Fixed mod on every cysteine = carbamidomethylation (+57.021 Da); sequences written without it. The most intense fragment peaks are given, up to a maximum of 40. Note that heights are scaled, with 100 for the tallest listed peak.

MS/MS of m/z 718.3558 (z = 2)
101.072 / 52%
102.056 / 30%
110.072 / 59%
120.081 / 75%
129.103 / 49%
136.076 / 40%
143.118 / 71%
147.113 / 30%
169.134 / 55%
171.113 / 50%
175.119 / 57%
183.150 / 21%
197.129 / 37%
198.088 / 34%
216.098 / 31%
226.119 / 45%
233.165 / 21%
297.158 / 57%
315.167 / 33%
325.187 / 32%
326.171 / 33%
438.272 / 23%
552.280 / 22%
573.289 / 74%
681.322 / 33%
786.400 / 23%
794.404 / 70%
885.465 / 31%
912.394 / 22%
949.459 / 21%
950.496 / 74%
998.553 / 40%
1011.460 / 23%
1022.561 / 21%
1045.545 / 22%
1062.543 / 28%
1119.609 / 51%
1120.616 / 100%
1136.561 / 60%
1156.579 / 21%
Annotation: 120.081 Imm-F, 950.496 y8, 143.118 a2, 794.404 y6, 1136.561 y10, 175.119 y1, 171.113 b2, 681.322 y5, 102.056 Imm-E, 552.280 y4
Call: GLEGEGVLEETFR (prob. 99%)
Elemental formula: C62H98N16O23 | Error: -1.4 ppm | Bonds covered: 7 of 12 | Protein: DNA topoisomerase (ATP-hydrolyzing) (gyrB2, A0ABY3YWQ7) | Neutral mass: 1434.697 Da | Residues the ladder does not order: G1-L2, G4-E5, G6-V7, E10-F12

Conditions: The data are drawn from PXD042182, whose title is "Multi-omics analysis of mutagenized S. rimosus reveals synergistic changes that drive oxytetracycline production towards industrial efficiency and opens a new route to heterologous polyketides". Sampled organism(s): Streptomyces rimosus subsp. rimosus. Sample conditions: material: cells. Enzyme used for proteolysis: trypsin. Spectrometer: Q Exactive HF. Note that fragments of known charge are reported as if singly charged.